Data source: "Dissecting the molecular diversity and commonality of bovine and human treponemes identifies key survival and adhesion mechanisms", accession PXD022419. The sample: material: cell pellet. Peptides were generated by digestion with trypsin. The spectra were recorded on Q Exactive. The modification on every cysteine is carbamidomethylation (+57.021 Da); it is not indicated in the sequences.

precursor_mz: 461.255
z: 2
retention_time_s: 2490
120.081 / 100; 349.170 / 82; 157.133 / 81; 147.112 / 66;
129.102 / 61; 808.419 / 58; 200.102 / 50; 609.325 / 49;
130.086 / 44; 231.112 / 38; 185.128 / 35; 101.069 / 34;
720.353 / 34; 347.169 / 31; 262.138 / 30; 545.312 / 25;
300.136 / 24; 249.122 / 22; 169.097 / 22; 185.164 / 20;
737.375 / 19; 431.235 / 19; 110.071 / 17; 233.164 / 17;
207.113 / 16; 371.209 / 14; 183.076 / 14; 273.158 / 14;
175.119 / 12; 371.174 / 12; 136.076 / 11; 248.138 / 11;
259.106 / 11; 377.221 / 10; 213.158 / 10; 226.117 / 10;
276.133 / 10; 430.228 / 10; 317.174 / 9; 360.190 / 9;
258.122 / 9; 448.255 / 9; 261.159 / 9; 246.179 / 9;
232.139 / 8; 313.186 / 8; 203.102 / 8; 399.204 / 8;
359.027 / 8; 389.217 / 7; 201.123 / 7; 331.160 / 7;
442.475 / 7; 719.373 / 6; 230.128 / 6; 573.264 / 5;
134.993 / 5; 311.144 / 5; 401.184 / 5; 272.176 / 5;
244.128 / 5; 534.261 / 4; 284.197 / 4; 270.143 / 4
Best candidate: IAQFLSDK
How sure: 99%
Mods: none
Molecular formula: C42H68N10O13
Calculated monoisotopic mass: 920.4967 Da
Intensity explained: 63%
Source protein: OmpA-like domain-containing protein (HMPREF9195_01566, A0AA87NPI7)
Order not fixed by the main ion series: F4-L5
Assignments: [(120.081, "immonium F"), (129.102, "y1-H2O"), (130.086, "y1-NH3"), (147.112, "y1"), (157.133, "a2"), (185.128, "b2"), (200.102, "int AQ"), (201.123, "int LS"), (233.164, "int FL-CO"), (244.128, "y2-H2O"), (248.138, "int QF-CO"), (261.159, "int FL"), (262.138, "y2"), (276.133, "int QF"), (313.186, "b3"), (331.160, "y3-H2O"), (347.169, "int AQF"), (349.170, "y3"), (360.190, "y6-H2O^2+"), (389.217, "int QFL"), (609.325, "y5"), (719.373, "y6-H2O"), (720.353, "y6-NH3"), (737.375, "y6"), (808.419, "y7")]